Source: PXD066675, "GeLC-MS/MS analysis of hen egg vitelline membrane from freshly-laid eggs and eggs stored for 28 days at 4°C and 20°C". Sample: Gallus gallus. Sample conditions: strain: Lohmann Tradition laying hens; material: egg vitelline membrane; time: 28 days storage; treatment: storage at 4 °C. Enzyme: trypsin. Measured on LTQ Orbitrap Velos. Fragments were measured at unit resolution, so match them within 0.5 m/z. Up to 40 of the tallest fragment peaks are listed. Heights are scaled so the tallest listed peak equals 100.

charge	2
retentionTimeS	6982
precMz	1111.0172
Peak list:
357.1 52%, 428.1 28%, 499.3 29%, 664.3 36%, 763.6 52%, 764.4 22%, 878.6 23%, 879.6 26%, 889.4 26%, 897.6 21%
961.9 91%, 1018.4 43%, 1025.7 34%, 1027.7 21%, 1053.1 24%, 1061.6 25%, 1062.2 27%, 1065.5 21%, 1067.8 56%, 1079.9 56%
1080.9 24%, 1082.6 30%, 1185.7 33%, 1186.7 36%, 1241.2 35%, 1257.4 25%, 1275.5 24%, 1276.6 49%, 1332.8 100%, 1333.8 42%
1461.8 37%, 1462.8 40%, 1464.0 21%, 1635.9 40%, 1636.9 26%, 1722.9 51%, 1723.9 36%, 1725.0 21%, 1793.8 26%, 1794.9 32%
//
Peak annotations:
428.1 → b(5)-H2O
499.3 → b(6)-H2O
664.3 → y(5)
763.6 → y(6)
764.4 → y(6) iso1
878.6 → y(7)
879.6 → y(15)-H2O²⁺
1082.6 → b(11)
Top hit: MGSIGAASMEFC(pam)SDVFKELK (35%)